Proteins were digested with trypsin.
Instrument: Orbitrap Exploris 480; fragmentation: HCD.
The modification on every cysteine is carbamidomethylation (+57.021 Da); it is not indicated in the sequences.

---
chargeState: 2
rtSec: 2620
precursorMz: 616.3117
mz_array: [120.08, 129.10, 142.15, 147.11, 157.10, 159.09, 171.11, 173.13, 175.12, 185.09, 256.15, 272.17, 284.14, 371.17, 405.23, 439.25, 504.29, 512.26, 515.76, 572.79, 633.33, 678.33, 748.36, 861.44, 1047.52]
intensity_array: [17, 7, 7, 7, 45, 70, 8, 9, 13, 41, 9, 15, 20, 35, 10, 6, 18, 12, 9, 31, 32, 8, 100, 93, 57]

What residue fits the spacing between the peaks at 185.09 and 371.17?
Observed 186.08, residue mass 186.08, matched to tryptophan (W).

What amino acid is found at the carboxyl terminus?
R, that is, arginine.

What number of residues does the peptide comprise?
10 amino acid residues.

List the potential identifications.
SPWLDEVMVR - high

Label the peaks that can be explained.
y6+ at 748.36, y7+ at 861.44, imm. W at 159.09, y8+ at 1047.52, a2+ at 157.10, b2+ at 185.09, b3+ at 371.17, y5+ at 633.33, y9++ at 572.79, internal PW at 284.14, y4+ at 504.29, y1+ at 175.12, y3+ at 405.23, y8-NH3++ at 515.76

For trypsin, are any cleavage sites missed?
None were missed.

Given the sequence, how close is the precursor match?
Calc. m/z 616.3106, error +1.7 ppm.

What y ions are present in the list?
y1, y3, y4, y5, y6, y7, y8 and y9.